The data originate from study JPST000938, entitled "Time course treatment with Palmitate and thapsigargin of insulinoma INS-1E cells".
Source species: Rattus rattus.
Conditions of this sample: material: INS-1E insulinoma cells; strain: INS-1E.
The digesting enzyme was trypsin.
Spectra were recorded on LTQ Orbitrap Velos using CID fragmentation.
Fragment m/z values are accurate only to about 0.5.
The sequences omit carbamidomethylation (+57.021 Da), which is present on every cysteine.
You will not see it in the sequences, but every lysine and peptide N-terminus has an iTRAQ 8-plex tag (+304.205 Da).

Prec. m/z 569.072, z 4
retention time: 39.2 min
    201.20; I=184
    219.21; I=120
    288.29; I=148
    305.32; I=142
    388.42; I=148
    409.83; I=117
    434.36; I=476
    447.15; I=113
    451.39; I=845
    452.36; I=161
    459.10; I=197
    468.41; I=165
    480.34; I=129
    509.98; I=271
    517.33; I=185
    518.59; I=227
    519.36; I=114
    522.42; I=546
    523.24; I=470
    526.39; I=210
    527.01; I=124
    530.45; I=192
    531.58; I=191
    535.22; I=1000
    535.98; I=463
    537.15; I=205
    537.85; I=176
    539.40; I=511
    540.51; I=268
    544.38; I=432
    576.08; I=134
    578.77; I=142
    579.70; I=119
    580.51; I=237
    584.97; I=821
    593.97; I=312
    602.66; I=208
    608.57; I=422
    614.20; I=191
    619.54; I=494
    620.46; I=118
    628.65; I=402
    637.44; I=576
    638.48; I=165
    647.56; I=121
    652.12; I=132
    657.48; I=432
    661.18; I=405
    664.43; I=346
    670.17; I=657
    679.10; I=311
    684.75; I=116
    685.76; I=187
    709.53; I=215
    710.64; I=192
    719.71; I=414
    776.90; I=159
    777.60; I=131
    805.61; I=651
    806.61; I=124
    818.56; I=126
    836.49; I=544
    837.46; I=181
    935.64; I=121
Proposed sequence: ETEGDVT[Dehydrated]SVKDAK - 50% / ETEGDVTS[Dehydrated]VKDAK - 30% / ETEGD[Dehydrated]VTSVKDAK - 5%
These differ only in where the modification sits.
Protein match: T-complex protein 1 subunit theta (Cct8, D4ACB8)
Observed mass: 2272.259 Da
Explained peaks (best match):
b(1) 434.36
y(1) 451.39
y(1) isotope 452.36
b(6) 2+ 468.41
y(8) 3+ 480.34
b(7) 2+ 509.98
b(2)-H2O 517.33
y(2) 522.42
b(8)-H2O 2+ 544.38
y(5) 2+ 584.97
b(9)-H2O 2+ 593.97
y(6) 2+ 628.65
y(3) 637.44
y(3) isotope 638.48
b(3) 664.43
y(7) 2+ 670.17
y(8) 2+ 719.71
y(10) 2+ 805.61
b(5) 836.49
b(5) isotope 837.46
b(6) 935.64